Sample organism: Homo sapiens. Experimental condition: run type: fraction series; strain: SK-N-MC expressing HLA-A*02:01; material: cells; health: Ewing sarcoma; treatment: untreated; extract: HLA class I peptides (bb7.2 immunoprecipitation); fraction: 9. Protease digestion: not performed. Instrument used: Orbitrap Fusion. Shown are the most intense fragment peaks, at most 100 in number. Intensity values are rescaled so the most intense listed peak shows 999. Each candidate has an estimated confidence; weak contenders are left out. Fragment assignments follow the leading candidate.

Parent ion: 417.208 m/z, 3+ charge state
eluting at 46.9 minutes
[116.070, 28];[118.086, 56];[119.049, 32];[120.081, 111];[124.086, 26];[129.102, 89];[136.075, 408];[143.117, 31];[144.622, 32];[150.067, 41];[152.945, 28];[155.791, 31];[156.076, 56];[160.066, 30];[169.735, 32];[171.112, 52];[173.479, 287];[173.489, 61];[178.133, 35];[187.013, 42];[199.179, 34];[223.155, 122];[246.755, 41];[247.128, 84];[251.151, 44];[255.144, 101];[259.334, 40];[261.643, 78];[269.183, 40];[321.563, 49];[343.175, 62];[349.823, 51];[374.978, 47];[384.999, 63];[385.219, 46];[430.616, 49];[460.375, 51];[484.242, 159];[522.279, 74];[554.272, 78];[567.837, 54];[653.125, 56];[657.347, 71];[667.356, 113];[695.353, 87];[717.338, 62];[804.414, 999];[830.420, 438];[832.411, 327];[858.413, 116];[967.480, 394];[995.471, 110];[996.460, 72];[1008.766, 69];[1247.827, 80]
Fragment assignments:
118.086  y1
120.081  immonium F
136.075  immonium Y
223.155  a2
251.151  b2
255.144  y2
261.643  b4²⁺
343.175  b5²⁺
385.219  int. LDR
522.279  b4
804.414  a6
832.411  b6
967.480  a7
995.471  b7
Matches:
1) HLDRYFYHV - secure
Mods: none; Matched intensity: 50%; Bond coverage: 6 of 8; Protein match: Teashirt homolog 3 (TSHZ3, Q63HK5); Location: 776-784